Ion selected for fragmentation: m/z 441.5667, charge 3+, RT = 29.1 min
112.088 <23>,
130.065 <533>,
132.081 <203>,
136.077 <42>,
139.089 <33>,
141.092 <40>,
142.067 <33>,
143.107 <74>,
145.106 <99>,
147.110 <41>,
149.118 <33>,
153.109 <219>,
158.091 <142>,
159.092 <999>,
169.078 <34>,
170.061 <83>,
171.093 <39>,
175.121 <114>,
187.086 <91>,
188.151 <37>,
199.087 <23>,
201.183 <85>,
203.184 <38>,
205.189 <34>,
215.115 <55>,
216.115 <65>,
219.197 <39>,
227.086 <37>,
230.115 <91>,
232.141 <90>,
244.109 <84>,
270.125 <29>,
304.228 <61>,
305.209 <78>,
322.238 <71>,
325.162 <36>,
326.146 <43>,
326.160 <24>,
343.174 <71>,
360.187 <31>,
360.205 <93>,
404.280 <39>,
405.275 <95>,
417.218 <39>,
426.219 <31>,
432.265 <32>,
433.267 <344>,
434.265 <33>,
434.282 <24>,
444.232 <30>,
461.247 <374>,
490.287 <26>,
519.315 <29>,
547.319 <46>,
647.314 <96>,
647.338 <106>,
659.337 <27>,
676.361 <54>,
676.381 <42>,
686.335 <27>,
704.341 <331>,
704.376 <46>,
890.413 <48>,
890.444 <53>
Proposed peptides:
* (itraq8)-QWGWTQGR (confidence 99%)
Chemical formula: C53[13C]7H87N18[15N]O15
Monoisotopic mass: 1321.6834 Da
Precursor mass error: -3.9 ppm
Bond coverage: 7 of 7
Precursor neutral mass: 1321.678 Da
Stretches of unproven order: none
Explained peaks: 175.121 (y1), 232.141 (y2), 360.205 (y3), 461.247 (y4), 647.338 (y5), 704.341 (y6), 890.413 (y7), 433.267 (b1), 676.381 (b3), 158.091 (y1-NH3), 215.115 (y2-NH3), 343.174 (y3-NH3), 686.335 (y6-H2O), 659.337 (b3-NH3), 405.275 (a1), 216.115 (internal WG-CO), 230.115 (internal TQ), 244.109 (internal WG), 112.088 (immonium R-NH3), 159.092 (immonium W)

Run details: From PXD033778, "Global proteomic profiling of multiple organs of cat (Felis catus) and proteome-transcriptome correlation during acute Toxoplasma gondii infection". Taxonomy: Felis catus. Sample details: time: 7 days post-infection. Protein cleavage by trypsin. The mass spectrometer was TripleTOF 5600.